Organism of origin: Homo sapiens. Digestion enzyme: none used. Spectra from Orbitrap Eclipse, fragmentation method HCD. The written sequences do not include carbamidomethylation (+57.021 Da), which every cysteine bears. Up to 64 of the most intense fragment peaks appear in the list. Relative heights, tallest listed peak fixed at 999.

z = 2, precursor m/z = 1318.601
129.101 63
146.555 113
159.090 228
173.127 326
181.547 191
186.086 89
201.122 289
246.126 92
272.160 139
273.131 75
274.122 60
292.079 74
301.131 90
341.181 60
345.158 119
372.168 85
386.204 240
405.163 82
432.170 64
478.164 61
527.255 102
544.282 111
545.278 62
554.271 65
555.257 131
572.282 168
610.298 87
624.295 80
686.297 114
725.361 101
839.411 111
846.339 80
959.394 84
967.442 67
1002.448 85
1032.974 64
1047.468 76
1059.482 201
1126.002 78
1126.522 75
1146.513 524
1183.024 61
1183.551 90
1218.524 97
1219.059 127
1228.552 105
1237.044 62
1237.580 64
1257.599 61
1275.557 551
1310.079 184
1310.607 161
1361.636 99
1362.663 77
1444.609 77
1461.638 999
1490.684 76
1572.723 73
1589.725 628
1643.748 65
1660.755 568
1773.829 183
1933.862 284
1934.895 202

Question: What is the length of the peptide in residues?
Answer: Residues: 22.

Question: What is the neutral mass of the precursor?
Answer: Applying (m/z − 1.00728) × 2 yields 2635.187 Da.

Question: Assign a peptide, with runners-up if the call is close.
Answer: SLANWMCLAKWESGYNTRATNY
Estimated confidence: 99%
Other possibilities: n/a

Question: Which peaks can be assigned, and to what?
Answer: 725.361 y6, 839.411 y7, 1002.448 y8, 1059.482 y9, 1146.513 y10, 1275.557 y11, 1461.638 y12, 1589.725 y13, 1660.755 y14, 1773.829 y15, 1933.862 y16, 967.442 y16^2, 1032.974 y17^2, 1126.002 y18^2, 1183.024 y19^2, 1218.524 y20^2, 201.122 b2, 272.160 b3, 386.204 b4, 572.282 b5, 1047.468 b9, 1361.636 b11, 1490.684 b12, 1444.609 y12-NH3, 1572.723 y13-NH3, 1643.748 y14-NH3, 554.271 b5-H2O, 555.257 b5-NH3, 686.297 b6-NH3, 846.339 b7-NH3, 959.394 b8-NH3, 1219.059 b21-H2O^2, 173.127 a2, 544.282 a5, 1310.079 precursor-NH3^2, 186.086 int. AN, 246.126 int. CL-CO, 274.122 int. CL, 292.079 int. MC, 345.158 int. CLA, 372.168 int. ANW, 405.163 int. MCL, 432.170 int. NWM, 159.090 immonium W

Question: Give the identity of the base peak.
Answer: m/z 1461.638 is due to y12, that is, the last 12 residues (WESGYNTRATNY), charge 1+.

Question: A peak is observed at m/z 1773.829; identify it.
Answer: That's y15 at m/z 1773.829, in other words the last 15 residues (LAKWESGYNTRATNY), charge 1+.